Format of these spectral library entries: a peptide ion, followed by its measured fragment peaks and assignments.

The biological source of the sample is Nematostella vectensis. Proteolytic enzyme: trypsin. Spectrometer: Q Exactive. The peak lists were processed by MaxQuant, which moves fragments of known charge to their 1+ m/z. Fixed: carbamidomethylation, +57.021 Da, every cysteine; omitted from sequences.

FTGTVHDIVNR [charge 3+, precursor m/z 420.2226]
87.100 ... 3
101.071 ... 2
102.055 ... 8
103.054 ... 3
110.072 ... 20 = H immonium
112.087 ... 3 = R-NH3 immonium
113.071 ... 3
116.071 ... 3
120.081 ... 100 = F immonium
129.102 ... 17
136.076 ... 3
141.066 ... 3 = TG-H2O internal
147.113 ... 2
149.023 ... 6
159.077 ... 2 = TG internal
159.092 ... 5
166.114 ... 7
173.129 ... 4
175.119 ... 14 = y1
176.107 ... 25
186.092 ... 3
199.180 ... 6
200.139 ... 3
215.139 ... 3
221.128 ... 17 = a2
223.107 ... 3
237.135 ... 3 = VH internal
240.134 ... 2
241.671 ... 2
242.113 ... 4 = TGT-H2O internal
243.134 ... 2
249.123 ... 4 = b2
253.092 ... 4 = HD internal
260.124 ... 5 = TGT internal
264.182 ... 3
272.135 ... 2 = y2-NH3
288.203 ... 3
289.164 ... 3 = y2
329.183 ... 2
331.221 ... 3
388.231 ... 6 = y3
399.225 ... 4
442.266 ... 4
468.255 ... 4 = y8-H2O++
487.221 ... 3
495.723 ... 2
496.224 ... 4
496.774 ... 4
501.315 ... 11 = y4
545.340 ... 3
616.342 ... 28 = y5
632.325 ... 15
650.385 ... 3
753.399 ... 59 = y6
846.431 ... 4
852.469 ... 12 = y7
861.395 ... 13
953.516 ... 4 = y8
993.527 ... 3
1010.538 ... 21 = y9
1093.573 ... 5 = y10-H2O
1102.469 ... 8
1111.583 ... 17 = y10
1119.481 ... 6
Reliability: 99%

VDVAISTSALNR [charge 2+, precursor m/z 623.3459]
86.097 ... 87 = L/I immonium
101.071 ... 9
102.055 ... 11
104.053 ... 10
110.072 ... 38
120.081 ... 26
127.050 ... 6
129.102 ... 67
130.086 ... 13
136.076 ... 22
143.118 ... 10
147.113 ... 22
157.133 ... 6
159.076 ... 7
159.092 ... 8
163.086 ... 6
171.113 ... 16
172.072 ... 30
175.120 ... 21 = y1
183.113 ... 13
183.149 ... 10
185.128 ... 6
185.165 ... 13
187.071 ... 13
187.108 ... 13 = a2
191.081 ... 8
199.181 ... 8
200.140 ... 7
201.123 ... 18
211.107 ... 7
213.087 ... 9
213.160 ... 7
215.103 ... 24 = b2
215.139 ... 6
229.118 ... 8
233.165 ... 7
257.162 ... 6
261.159 ... 11
263.139 ... 24
285.156 ... 12
286.139 ... 23 = DVA internal
314.171 ... 37 = b3
340.151 ... 6
357.213 ... 7 = a4
385.208 ... 30 = b4
387.204 ... 8
399.224 ... 13 = DVAI internal
661.366 ... 21 = y6
712.370 ... 6
746.381 ... 7
748.394 ... 100 = y7
784.404 ... 21
789.403 ... 6
845.449 ... 8
861.481 ... 48 = y8
932.514 ... 36 = y9
962.447 ... 12
1017.511 ... 11
1058.596 ... 12
1102.609 ... 9
1119.635 ... 55
1218.712 ... 38
1331.792 ... 60
1478.860 ... 58
Reliability: 99%

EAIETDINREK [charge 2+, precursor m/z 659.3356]
101.071 ... 2
102.055 ... 11 = a1
110.072 ... 9
129.065 ... 4
129.102 ... 22 = y1-H2O
130.085 ... 5 = y1-NH3
136.076 ... 20
147.075 ... 7
147.113 ... 11 = y1
155.081 ... 5
157.133 ... 3 = AI-CO internal
173.092 ... 15 = a2
175.070 ... 5
183.076 ... 11 = b2-H2O
185.128 ... 2 = AI internal
187.144 ... 12
201.087 ... 52 = b2
215.139 ... 10 = IE-CO internal
226.116 ... 5
235.117 ... 2
243.134 ... 13 = IE internal
244.166 ... 17
256.126 ... 2
258.144 ... 2 = y2-H2O
268.164 ... 12
296.162 ... 13 = b3-H2O
314.170 ... 10 = b3
344.178 ... 2
363.211 ... 2
418.205 ... 2
425.199 ... 4 = b4-H2O
432.252 ... 2 = y3
438.233 ... 9 = y7++
438.728 ... 3
443.207 ... 6 = b4
485.243 ... 2
537.242 ... 2
546.298 ... 12 = y4
550.292 ... 2 = y9-H2O++
564.260 ... 2
649.802 ... 2
665.316 ... 3
683.328 ... 3
704.356 ... 3
747.351 ... 2
752.330 ... 4
774.407 ... 23 = y6
858.416 ... 5
865.931 ... 2
875.457 ... 54 = y7
900.376 ... 2
901.385 ... 2
916.406 ... 2
926.501 ... 4
927.475 ... 6
986.473 ... 13
986.484 ... 13 = y8-H2O
1004.499 ... 68 = y8
1117.564 ... 10
1117.584 ... 39 = y9
1188.604 ... 14 = y10
1281.619 ... 8
1299.652 ... 67
1317.656 ... 100 = p
Reliability: 99%

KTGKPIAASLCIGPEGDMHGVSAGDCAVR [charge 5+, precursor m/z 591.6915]
227.102 ... 13
251.151 ... 8
278.113 ... 34
355.070 ... 5
362.204 ... 7
373.168 ... 52
399.150 ... 6 = PEGD internal
427.757 ... 7 = b9++
441.177 ... 5
454.702 ... 8
492.295 ... 6
505.253 ... 12 = y4
518.812 ... 6
532.259 ... 6
542.276 ... 6
564.315 ... 20 = b11++
564.831 ... 9
569.294 ... 10
583.303 ... 6
588.797 ... 11
604.331 ... 8
648.275 ... 13
675.367 ... 5
677.305 ... 10 = y6
682.379 ... 22
691.356 ... 13
699.885 ... 6
703.387 ... 10
716.301 ... 14 = y14++
724.275 ... 5
733.370 ... 12
745.329 ... 89
748.344 ... 7 = y7
771.825 ... 8 = y15-H2O++
790.430 ... 7
820.387 ... 8
834.421 ... 12
835.371 ... 28 = y8
852.477 ... 20
908.389 ... 10
934.444 ... 6 = y9
939.597 ... 8 = a10
949.578 ... 12 = b10-H2O
966.487 ... 5
967.456 ... 6
967.596 ... 21 = b10
981.523 ... 28
984.620 ... 9
991.459 ... 28 = y10
1014.522 ... 37
1042.504 ... 14
1060.513 ... 12
1128.528 ... 8 = y11
1163.612 ... 14
1181.622 ... 78
1259.571 ... 9 = y12
1286.705 ... 9
1305.629 ... 31 = b26++
1432.619 ... 13
1560.650 ... 14 = y15
1657.701 ... 100 = y16
1666.811 ... 33
1714.722 ... 58 = y17
1753.920 ... 25
Reliability: 99%

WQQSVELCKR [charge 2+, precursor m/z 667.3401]
101.071 ... 5 = Q immonium
110.072 ... 4
129.102 ... 9
130.065 ... 4
133.043 ... 3 = C(cam) immonium
147.113 ... 5
155.081 ... 5
159.092 ... 29 = W immonium
170.060 ... 10
175.119 ... 11 = y1
183.149 ... 12
187.144 ... 31
191.118 ... 3
204.113 ... 14
210.025 ... 5
211.144 ... 9
215.138 ... 12
219.113 ... 5
246.127 ... 11
258.145 ... 3
276.155 ... 5
287.150 ... 3 = a2
298.118 ... 19 = b2-NH3
315.145 ... 24 = b2
443.205 ... 4 = b3
463.245 ... 4 = y3
501.262 ... 5 = y8-H2O++
565.293 ... 6 = y9-H2O++
565.787 ... 12 = y9-NH3++
566.282 ... 5
576.333 ... 6 = y4
579.337 ... 15
585.289 ... 4
688.398 ... 3
692.421 ... 6
705.372 ... 12 = y5
725.391 ... 3
745.421 ... 4
804.439 ... 8 = y6
860.446 ... 6
863.413 ... 3
882.466 ... 8
891.471 ... 21 = y7
910.526 ... 6
943.482 ... 4
1001.518 ... 4 = y8-H2O
1002.505 ... 16 = y8-NH3
1014.520 ... 54
1019.529 ... 53 = y8
1122.529 ... 31
1127.611 ... 5
1130.564 ... 5 = y9-NH3
1147.588 ... 8 = y9
1181.567 ... 4
1201.582 ... 5
1207.649 ... 6
1210.642 ... 8
1219.581 ... 44
1228.653 ... 33
1297.628 ... 6
1299.615 ... 17
1316.641 ... 37
1333.666 ... 100 = p
1726.844 ... 4
Reliability: 99%